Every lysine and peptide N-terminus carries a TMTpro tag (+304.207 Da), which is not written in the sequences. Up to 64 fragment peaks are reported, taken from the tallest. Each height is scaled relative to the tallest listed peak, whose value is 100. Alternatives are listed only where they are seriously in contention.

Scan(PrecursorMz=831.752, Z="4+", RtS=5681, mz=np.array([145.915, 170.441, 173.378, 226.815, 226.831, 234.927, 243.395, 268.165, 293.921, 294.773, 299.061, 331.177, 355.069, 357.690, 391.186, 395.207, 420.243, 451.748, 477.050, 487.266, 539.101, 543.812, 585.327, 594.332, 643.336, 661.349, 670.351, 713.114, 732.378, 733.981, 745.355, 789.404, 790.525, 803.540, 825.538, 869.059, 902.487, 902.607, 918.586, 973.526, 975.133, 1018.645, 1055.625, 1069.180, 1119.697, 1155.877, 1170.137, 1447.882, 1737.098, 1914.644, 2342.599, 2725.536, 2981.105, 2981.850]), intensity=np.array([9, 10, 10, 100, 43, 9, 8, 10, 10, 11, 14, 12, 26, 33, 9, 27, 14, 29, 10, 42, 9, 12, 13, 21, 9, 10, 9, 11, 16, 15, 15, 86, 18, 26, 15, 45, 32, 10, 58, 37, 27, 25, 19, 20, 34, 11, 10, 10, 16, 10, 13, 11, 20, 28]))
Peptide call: DGPSAGIALTTSIVSAIMKVPVKR
Match confidence: secure
Molecular formula: C130[13C]21H262N32[15N]6O41S
Calculated monoisotopic mass: 3322.9832 Da
Intensity explained: 42%
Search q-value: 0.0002
Protein match: Lon protease (lon, Q6MH16)
Position in protein: 705-728
Protein's organism: Bdellovibrio bacteriovorus
Observed mass: 3322.979 Da
Residues the ladder does not order: G2-S4, A16-K19, P21-R24
Matched peaks:
ion	m/z
b6+	789.404
y11++	918.586
y10++	869.059
b8+	973.526
y15++	1119.697
b7+	902.487
y12++	975.133
y4+	803.540
y13++	1018.645
y14++	1069.180
b5+	732.378
y10+	1737.098
y9++	825.538
b1+	420.243
y14+++	713.114
y5+	902.607
b4+	661.349
b4-H2O+	643.336

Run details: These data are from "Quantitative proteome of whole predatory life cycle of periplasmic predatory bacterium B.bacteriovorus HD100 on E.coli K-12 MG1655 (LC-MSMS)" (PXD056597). The sample analysed here came from Bdellovibrio bacteriovorus HD100. Sample conditions: strain: HD100 and K-12 MG1655; material: cell pellet; genotype: wild type; medium: Ca/HEPES buffer. Enzyme: trypsin. Data acquired on Orbitrap Fusion Lumos.